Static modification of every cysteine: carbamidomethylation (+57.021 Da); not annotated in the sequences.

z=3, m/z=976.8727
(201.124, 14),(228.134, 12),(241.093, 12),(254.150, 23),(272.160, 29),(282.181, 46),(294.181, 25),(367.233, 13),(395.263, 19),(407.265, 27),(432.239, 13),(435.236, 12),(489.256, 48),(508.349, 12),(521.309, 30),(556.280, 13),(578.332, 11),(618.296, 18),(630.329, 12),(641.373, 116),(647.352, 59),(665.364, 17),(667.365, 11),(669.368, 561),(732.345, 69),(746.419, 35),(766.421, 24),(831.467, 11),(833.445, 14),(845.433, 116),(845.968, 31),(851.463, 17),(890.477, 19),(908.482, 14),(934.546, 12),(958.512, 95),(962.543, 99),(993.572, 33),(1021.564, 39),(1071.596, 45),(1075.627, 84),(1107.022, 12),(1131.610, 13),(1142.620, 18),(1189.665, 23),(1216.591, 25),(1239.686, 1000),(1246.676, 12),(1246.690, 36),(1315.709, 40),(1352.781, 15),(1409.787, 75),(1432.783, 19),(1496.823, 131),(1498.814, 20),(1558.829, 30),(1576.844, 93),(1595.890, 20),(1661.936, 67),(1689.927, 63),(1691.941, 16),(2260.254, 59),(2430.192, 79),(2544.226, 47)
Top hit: RAAEAGIPPVLNGSVSGIPAILLNEGAWR
Estimated confidence: very strong, 99%
Mods: none
Chemical formula: C131H214N38O38
Precursor mass error: -0.6 ppm
Matched intensity: 84%
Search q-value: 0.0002
Organism: Nitrososphaera viennensis
Precursor neutral mass: 2927.596 Da
Order not shown by the fragments: R1-A3, E4-G6, P9-V10, A27-R29
What each peak is:
- 432.239: y3
- 489.256: y4
- 618.296: y5
- 732.345: y6
- 845.433: y7
- 958.512: y8
- 1071.596: y9
- 1142.620: y10
- 1239.686: y11
- 1352.781: y12
- 1409.787: y13
- 1496.823: y14
- 1595.890: y15
- 2260.254: y22
- 1315.709: y26++
- 556.280: b6
- 669.368: b7
- 766.421: b8
- 962.543: b10
- 1075.627: b11
- 1189.665: b12
- 1246.690: b13
- 667.365: b14++
- 1432.783: b15
- 1576.844: b17
- 1689.927: b18
- 833.445: y16-NH3++
- 1558.829: b17-H2O
- 641.373: a7
- 934.546: a10
- 1661.936: a18
- 228.134: LN internal
- 282.181: IPA internal
- 294.181: PPV internal
- 395.263: IPAI internal
- 407.265: IPPV internal
- 508.349: PAILL internal
- 521.309: PPVLN internal
- 578.332: PPVLNG internal

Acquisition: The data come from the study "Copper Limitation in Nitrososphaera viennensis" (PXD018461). Sample from Nitrososphaera viennensis EN76. Sample details: strain: EN76; material: cells; treatment: copper limitation (TETA chelator); time: 13 days; extract: TRIzol protein extract. The sample was digested using trypsin. Analysis was carried out on Q Exactive Plus. Peaks come from MaxQuant's processed lists, in which most multiply charged fragments are given as 1+.